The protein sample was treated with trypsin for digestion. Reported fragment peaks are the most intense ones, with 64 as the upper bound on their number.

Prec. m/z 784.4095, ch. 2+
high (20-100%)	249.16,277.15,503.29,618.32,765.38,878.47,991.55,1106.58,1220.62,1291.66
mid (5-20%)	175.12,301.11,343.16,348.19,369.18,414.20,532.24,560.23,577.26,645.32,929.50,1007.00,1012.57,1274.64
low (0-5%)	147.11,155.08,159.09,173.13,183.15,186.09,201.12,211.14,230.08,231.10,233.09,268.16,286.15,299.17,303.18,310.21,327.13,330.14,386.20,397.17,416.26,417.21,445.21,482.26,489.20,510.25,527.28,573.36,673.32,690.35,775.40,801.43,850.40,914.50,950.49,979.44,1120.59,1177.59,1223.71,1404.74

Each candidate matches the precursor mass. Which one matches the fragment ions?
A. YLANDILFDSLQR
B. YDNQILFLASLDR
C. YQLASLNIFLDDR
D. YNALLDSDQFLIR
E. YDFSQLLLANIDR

A - YLANDILFDSLQR.

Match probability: 0.99
Peak assignments:
173.13	int SL-CO
175.12	y1
186.09	int AN
201.12	int SL
230.08	int ND
249.16	a2
277.15	b2
286.15	y2-NH3
299.17	int LAN
301.11	int AND
303.18	y2
343.16	int NDI
348.19	b3
414.20	int LAND
416.26	y3
445.21	b4-NH3
503.29	y4
560.23	b5-NH3
577.26	b5
618.32	y5
673.32	b6-NH3
690.35	b6
765.38	y6
775.40	precursor-H2O++
878.47	y7
950.49	b8
991.55	y8
1106.58	y9
1220.62	y10
1274.64	y11-NH3
1291.66	y11
1404.74	y12